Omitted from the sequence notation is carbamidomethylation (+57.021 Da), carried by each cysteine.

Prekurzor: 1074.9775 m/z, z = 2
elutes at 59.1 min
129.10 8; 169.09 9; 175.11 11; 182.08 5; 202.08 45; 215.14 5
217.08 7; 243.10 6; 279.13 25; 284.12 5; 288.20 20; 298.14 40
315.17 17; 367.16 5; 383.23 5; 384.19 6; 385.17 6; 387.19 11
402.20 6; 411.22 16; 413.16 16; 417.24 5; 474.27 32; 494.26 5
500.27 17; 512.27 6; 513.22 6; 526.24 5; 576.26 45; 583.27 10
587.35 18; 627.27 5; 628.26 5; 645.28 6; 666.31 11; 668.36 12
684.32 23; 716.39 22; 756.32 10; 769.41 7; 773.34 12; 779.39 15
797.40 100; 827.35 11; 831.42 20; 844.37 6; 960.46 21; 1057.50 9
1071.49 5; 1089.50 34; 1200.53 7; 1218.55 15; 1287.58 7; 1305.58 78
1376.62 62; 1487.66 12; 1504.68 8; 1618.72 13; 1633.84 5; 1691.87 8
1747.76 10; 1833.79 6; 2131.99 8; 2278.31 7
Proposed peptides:
1. SNLSENQASEEEDELGELR	0.99
Monoisotopic mass: 2147.9455 Da
Mass error: -2.3 ppm
Backbone bonds with an ion: 15 of 18
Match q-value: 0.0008
Species: Mus musculus
Neutral mass: 2147.940 Da
Order not shown by the fragments: S1-L3, L18-R19
Fragment matches:
288.20	y2+
417.24	y3+
474.27	y4+
587.35	y5+
716.39	y6+
831.42	y7+
960.46	y8+
1089.50	y9+
1218.55	y10+
1305.58	y11+
1376.62	y12+
1504.68	y13+
1618.72	y14+
1747.76	y15+
315.17	b3+
402.20	b4+
645.28	b6+
773.34	b7+
844.37	b8+
1071.49	y9-H2O+
1200.53	y10-H2O+
1287.58	y11-H2O+
1487.66	y13-NH3+
298.14	b3-NH3+
384.19	b4-H2O+
385.17	b4-NH3+
627.27	b6-H2O+
628.26	b6-NH3+
756.32	b7-NH3+
827.35	b8-NH3+
217.08	int. SE

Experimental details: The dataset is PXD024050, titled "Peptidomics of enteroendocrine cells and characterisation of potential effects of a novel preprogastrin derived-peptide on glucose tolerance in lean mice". The biological source of the sample is Mus musculus. Digestion protocol: none (no protease). Tandem mass spectra were obtained on Q Exactive.